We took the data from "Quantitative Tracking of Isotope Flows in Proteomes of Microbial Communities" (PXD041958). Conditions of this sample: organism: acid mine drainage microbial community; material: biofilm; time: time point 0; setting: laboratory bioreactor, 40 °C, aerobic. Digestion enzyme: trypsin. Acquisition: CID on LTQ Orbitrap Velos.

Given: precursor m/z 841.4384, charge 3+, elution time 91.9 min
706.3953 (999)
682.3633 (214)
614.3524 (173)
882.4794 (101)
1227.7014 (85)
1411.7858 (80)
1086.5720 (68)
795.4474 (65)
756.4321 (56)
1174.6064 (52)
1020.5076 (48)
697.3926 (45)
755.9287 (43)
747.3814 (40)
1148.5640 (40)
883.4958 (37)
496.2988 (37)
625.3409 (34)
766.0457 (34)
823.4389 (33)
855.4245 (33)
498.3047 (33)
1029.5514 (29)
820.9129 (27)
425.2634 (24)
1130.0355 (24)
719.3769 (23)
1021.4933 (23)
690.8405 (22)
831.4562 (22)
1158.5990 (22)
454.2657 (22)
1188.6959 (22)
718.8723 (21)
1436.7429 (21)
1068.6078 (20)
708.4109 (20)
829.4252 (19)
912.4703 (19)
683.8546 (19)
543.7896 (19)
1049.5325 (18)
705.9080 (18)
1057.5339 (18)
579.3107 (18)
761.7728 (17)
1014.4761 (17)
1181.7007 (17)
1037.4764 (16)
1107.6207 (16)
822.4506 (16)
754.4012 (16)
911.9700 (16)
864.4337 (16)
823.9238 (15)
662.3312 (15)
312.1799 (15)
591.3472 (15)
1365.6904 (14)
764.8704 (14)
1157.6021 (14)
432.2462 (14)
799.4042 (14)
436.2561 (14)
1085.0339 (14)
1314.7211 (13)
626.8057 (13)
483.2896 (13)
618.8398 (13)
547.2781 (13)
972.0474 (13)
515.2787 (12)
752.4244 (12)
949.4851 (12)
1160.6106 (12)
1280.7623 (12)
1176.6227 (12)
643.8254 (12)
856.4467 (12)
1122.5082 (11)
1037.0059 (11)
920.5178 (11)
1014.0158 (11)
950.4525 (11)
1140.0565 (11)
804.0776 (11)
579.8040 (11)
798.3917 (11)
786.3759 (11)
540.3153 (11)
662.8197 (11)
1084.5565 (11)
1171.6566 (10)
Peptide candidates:
1) ILGAQPEREIEEAGFSLGEALHR (99%)
Monoisotopic mass: 2521.2925 Da | Precursor error: +0.3 ppm | Intensity explained: 34% | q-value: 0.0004 | Residues the ladder does not order: G3-A4, P6-R8, E9-I10
Fragment ions: y2 = 312.1799; y3 = 425.2634; b5 = 483.2896; y4 = 496.2988; y9++ = 515.2787; y10++ = 543.7896; y11++ = 579.3107; b11++ = 618.8398; y5 = 625.3409; y12++ = 643.8254; y6 = 682.3633; b13++ = 718.8723; b13++ M+1 = 719.3769; b14++ = 747.3814; y21+++ = 766.0457; y7 = 795.4474; b15++ = 820.9129; y15++ = 829.4252; b16-H2O++ = 855.4245; b16++ = 864.4337; y8 = 882.4794; b17-H2O++ = 911.9700; b17-NH3++ = 912.4703; b18++ = 949.4851; b19++ = 1014.0158; y18++ = 1020.5076; y9 = 1029.5514; b20++ = 1049.5325; y19++ = 1084.5565; y10 = 1086.5720; b10 = 1107.6207; y21-NH3++ = 1140.0565; y21++ = 1148.5640; y11 = 1157.6021; b22++ = 1174.6064; b12 = 1365.6904; b13 = 1436.7429